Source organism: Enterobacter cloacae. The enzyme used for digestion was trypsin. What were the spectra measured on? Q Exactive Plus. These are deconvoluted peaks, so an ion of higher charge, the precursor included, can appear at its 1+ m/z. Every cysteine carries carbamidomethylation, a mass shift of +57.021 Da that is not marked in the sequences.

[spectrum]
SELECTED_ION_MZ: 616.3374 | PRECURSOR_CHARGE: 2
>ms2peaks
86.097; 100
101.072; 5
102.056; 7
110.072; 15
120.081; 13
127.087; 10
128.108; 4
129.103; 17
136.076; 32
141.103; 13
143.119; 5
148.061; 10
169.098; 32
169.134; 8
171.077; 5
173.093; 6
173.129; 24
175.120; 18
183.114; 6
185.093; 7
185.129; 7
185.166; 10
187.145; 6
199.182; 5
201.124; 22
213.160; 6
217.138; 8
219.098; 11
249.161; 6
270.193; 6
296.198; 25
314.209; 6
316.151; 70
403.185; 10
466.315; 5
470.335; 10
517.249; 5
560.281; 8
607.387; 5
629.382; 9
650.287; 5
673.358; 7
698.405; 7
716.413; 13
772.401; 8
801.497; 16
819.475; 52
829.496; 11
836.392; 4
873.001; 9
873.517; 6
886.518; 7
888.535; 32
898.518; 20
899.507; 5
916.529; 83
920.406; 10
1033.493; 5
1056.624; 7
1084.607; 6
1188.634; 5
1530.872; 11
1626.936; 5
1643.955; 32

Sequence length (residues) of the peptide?
Residues: 11.

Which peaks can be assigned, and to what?
immonium L/I = 86.10 | b8 = 916.53 | y3 = 316.15 | immonium Y = 136.08 | a8 = 888.54 | internal PA = 169.10 | internal SL-CO = 173.13 | internal SL = 201.12 | b8-H2O = 898.52 | a7 = 801.50 | b6 = 716.41 | internal PA-CO = 141.10 | b7 = 829.50 | y2 = 219.10 | y1 = 148.06 | y4 = 403.19 | b5 = 629.38 | immonium E = 102.06 | internal SP = 185.09 | b6-H2O = 698.41 | internal SL-H2O = 183.11 | b2 = 270.19 | b4 = 466.32 | b8-NH3 = 899.51

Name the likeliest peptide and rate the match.
1. RIPVYSLSPAE	0.99

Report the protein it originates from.
DNA-binding protein (HWQ14_15945, A0A7H8UGW8), residues 201 to 211.

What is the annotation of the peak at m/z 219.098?
The peak at m/z 219.098 belongs to y2, i.e. the last 2 residues (AE), charge 1+.